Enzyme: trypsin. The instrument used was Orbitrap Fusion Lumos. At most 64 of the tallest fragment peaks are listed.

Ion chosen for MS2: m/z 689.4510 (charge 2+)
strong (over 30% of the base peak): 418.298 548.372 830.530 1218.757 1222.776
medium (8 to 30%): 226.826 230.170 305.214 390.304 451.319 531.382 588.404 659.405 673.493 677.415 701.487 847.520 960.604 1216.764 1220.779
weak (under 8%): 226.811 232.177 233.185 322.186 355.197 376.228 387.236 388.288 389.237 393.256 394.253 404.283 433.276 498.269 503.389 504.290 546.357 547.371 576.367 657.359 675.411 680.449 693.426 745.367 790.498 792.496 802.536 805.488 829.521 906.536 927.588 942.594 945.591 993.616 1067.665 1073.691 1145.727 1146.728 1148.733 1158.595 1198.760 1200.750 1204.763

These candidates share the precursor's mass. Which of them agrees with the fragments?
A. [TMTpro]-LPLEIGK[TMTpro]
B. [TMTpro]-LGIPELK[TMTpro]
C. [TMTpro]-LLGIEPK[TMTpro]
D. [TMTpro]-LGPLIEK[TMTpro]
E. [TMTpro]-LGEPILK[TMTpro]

Pick C, [TMTpro]-LLGIEPK[TMTpro]. Ion types: b and y; matched: 4 for A, 6 for B, 12 for C, 4 for D and 4 for E.

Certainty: 0.99
Peak labels:
m/z 451.32: y1
m/z 548.37: y2
m/z 677.42: y3
m/z 790.50: y4
m/z 847.52: y5
m/z 960.60: y6
m/z 418.30: b1
m/z 531.38: b2
m/z 588.40: b3
m/z 701.49: b4
m/z 830.53: b5
m/z 927.59: b6
m/z 659.41: y3-H2O
m/z 387.24: y4-NH3^2
m/z 942.59: y6-H2O
m/z 390.30: a1
m/z 503.39: a2
m/z 673.49: a4
m/z 802.54: a5
m/z 680.45: p-H2O^2
m/z 305.21: intact tag